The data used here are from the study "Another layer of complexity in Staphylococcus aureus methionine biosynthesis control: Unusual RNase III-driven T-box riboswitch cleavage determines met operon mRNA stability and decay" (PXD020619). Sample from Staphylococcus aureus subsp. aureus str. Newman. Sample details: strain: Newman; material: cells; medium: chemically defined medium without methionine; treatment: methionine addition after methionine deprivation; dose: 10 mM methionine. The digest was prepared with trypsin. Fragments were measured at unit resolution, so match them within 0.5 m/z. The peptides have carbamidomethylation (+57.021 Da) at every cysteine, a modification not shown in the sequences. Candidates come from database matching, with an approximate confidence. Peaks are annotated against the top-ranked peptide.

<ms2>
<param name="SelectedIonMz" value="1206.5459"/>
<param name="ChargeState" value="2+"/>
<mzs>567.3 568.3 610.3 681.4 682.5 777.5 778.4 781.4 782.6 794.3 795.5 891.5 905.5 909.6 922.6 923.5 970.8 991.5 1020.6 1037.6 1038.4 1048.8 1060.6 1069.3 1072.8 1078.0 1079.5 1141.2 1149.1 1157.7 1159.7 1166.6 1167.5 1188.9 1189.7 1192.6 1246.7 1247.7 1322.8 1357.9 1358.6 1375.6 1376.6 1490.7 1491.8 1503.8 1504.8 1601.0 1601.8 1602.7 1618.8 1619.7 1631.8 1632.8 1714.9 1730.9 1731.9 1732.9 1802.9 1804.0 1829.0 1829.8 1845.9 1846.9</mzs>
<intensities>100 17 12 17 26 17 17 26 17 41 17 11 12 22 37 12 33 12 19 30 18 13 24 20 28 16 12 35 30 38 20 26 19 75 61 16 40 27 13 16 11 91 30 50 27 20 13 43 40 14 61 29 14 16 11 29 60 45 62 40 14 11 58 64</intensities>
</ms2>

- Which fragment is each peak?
  567.3 -> y5+ | 682.5 -> y6+ +D | 781.4 -> y7+ +V | 909.6 -> y8+ +Q | 1159.7 -> y10+ +SY | 1246.7 -> y11+ +S | 1375.6 -> y12+ +E | 1490.7 -> y13+ +D | 1618.8 -> y14+ +Q | 1731.9 -> y15+ +I | 1802.9 -> y16+ +A | 970.8 -> y17++ +H | 1078.0 -> y19++ +TN | 610.3 -> b5+ | 681.4 -> b6+ +A | 794.3 -> b7+ +I | 922.6 -> b8+ +Q | 1037.6 -> b9+ +D | 1166.6 -> b10+ +E | 1503.8 -> b13+ +SSY | 1631.8 -> b14+ +Q | 1730.9 -> b15+ +V | 1845.9 -> b16+ +D | 891.5 -> y8-H2O+ | 1714.9 -> y15-NH3+ | 777.5 -> b7-NH3+ | 905.5 -> b8-NH3+ | 1020.6 -> b9-NH3+ | 568.3 -> y5+ M+1 | 782.6 -> y7+ M+1 | 923.5 -> b8+ M+1 | 1038.4 -> b9+ M+1 | 1167.5 -> b10+ M+1 | 1247.7 -> y11+ M+1 | 1376.6 -> y12+ M+1 | 1491.8 -> y13+ M+1 | 1504.8 -> b13+ M+1 | 1619.7 -> y14+ M+1 | 1632.8 -> b14+ M+1 | 1732.9 -> y15+ M+1 | 1804.0 -> y16+ M+1 | 1846.9 -> b16+ M+1

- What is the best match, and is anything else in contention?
  WATNHAIQDESSYQVDGSTFR (firm)